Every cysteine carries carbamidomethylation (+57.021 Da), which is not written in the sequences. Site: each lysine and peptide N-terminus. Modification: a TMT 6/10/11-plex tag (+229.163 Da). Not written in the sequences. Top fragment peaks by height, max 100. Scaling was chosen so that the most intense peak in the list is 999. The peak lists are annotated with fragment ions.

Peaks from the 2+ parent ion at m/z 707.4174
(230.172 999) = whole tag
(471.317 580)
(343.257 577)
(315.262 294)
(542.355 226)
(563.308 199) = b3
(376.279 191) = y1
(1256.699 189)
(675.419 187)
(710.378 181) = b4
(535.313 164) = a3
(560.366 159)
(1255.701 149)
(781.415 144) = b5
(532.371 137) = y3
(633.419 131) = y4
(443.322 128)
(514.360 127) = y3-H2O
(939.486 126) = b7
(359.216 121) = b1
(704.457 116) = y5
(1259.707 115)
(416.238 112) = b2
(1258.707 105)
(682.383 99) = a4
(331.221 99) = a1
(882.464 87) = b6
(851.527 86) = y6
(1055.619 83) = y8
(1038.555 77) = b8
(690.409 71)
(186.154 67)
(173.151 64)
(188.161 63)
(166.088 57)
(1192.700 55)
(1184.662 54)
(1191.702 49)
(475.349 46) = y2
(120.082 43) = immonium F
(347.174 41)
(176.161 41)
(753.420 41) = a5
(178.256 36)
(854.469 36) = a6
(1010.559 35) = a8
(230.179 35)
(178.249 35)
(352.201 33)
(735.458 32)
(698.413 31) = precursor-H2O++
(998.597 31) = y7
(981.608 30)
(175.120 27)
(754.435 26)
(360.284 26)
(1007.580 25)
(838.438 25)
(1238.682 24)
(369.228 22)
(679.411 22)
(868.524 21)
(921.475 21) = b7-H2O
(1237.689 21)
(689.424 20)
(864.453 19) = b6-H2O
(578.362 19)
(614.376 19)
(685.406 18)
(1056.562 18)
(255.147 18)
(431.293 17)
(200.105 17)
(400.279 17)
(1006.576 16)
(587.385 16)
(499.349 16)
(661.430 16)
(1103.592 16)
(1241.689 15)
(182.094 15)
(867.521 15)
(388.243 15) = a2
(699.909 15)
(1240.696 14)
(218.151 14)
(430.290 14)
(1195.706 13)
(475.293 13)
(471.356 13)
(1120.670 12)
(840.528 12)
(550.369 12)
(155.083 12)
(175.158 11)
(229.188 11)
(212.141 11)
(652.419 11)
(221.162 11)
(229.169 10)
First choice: EGFFATGVK (confidence 99%)
Molecular formula: C61[13C]8H106N12[15N]2O17
Monoisotopic mass: 1412.8069 Da
Precursor error: +9.4 ppm
Share of listed intensity explained: 46%
From protein: Ribonucleoside-diphosphate reductase (Dhaf_0267, B8G0R6)
Protein positions: 322-330
Organism: Desulfitobacterium hafniense
Order taken from the database: none
Likely co-fragmented peptide: LGVDM(ox)GILPPR [z=2] - y1 175.120; y3 369.228; b2 400.279; b3 499.349; b4 614.376; y6 652.419

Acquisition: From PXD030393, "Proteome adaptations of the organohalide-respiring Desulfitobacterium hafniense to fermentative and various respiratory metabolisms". organism=Desulfitobacterium hafniense DCB-2. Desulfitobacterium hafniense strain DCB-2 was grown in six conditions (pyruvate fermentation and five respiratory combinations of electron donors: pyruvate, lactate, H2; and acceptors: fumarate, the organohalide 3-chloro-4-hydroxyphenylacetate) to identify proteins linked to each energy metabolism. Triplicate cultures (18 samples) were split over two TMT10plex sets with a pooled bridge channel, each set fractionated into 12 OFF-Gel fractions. The proteins had been digested by trypsin. MS/MS on Orbitrap Fusion Lumos, fragmentation by HCD.